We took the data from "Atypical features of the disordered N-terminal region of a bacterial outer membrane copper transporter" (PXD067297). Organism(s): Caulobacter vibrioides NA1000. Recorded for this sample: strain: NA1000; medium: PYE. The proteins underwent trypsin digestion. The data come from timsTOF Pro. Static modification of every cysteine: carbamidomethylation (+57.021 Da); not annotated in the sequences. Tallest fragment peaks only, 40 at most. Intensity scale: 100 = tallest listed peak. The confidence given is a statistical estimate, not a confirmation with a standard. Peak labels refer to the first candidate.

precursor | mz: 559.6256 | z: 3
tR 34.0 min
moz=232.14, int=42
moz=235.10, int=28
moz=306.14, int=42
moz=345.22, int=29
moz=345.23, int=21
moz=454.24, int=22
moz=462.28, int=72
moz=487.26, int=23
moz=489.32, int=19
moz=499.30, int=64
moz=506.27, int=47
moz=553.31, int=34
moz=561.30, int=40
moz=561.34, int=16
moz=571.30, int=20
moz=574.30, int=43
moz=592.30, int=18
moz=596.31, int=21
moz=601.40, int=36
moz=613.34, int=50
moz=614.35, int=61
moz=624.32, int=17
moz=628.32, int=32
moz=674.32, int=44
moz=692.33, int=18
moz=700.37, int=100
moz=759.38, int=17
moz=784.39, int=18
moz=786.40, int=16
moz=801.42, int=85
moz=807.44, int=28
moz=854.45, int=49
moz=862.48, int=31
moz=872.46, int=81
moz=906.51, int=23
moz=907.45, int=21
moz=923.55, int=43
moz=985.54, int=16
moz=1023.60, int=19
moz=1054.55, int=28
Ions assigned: 232.14 (y2), 235.10 (b2), 306.14 (b3), 345.23 (y3), 499.30 (y5), 592.30 (y12-H2O(2+)), 596.31 (y6-NH3), 613.34 (y6), 628.32 (y13-NH3(2+)), 674.32 (b7-H2O), 692.33 (b7), 700.37 (y7), 784.39 (y8-NH3), 801.42 (y8), 854.45 (y9-H2O), 872.46 (y9), 985.54 (y10), 1054.55 (y11-H2O)
Candidates, best first:
- AYAVAESLATSNGPIGR | 99%
Elemental formula: C72H117N21O25
Theoretical neutral mass: 1675.8529 Da
Error: +1.2 ppm
Source protein: N-succinylarginine dihydrolase 2 (astB2, Q9A7W1)
Residues: 333-349
Species: Caulobacter vibrioides
Precursor neutral mass: 1675.855 Da
Order taken from the database: A1-Y2, V4-S7, G13-P14, G16-R17